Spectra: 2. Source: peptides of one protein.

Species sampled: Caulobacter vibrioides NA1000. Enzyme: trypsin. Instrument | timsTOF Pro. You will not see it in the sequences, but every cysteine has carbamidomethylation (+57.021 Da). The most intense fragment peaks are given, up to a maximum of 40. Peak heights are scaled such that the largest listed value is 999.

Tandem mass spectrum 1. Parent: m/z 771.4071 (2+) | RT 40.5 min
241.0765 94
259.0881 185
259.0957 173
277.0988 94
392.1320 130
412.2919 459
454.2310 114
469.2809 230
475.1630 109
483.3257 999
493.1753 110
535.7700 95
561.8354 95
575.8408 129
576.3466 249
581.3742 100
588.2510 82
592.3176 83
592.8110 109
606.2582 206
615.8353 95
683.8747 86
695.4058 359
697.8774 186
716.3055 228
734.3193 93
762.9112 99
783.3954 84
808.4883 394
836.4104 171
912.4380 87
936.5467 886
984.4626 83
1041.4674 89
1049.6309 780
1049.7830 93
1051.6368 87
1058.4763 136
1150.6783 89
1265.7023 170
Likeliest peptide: KGLIAPDLQLTDEE [firm, 99%]
Ions assigned:
* 277.0988 = y2
* 392.1320 = y3
* 493.1753 = y4
* 606.2582 = y5
* 734.3193 = y6
* 412.2919 = b4
* 483.3257 = b5
* 695.4058 = b7
* 808.4883 = b8
* 936.5467 = b9
* 1049.6309 = b10
* 1150.6783 = b11
* 575.8408 = b11^2
* 1265.7023 = b12
* 697.8774 = b13^2
* 475.1630 = y4-18
* 588.2510 = y5-18
* 716.3055 = y6-18
* 1041.4674 = y9-18
* 454.2310 = int PDLQ

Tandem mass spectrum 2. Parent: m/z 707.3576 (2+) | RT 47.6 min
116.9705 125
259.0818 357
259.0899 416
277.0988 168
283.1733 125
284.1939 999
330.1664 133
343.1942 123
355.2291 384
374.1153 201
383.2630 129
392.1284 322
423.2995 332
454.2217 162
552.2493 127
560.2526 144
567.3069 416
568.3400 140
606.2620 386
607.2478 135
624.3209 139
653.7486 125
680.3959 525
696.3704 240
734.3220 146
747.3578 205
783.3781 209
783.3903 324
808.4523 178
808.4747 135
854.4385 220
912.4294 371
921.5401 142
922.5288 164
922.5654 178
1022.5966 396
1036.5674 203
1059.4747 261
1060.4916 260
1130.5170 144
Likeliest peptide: GLIAPDLQLTDEE [firm, 99%]
Ions assigned:
* 277.0988 = y2
* 392.1284 = y3
* 606.2620 = y5
* 734.3220 = y6
* 1059.4747 = y9
* 1130.5170 = y10
* 284.1939 = b3
* 355.2291 = b4
* 567.3069 = b6
* 680.3959 = b7
* 808.4523 = b8
* 921.5401 = b9
* 1022.5966 = b10
* 259.0899 = y2-18
* 374.1153 = y3-18
* 330.1664 = int LTD
* 343.1942 = int QLT

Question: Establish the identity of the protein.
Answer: Chemotaxis protein CheA (cheAI, A0A0H3C5E9).

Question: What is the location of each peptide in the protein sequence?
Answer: KGLIAPDLQLTDEE (535-548), GLIAPDLQLTDEE (536-548).

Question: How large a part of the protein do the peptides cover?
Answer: 14 of the 762 residues, or 2%.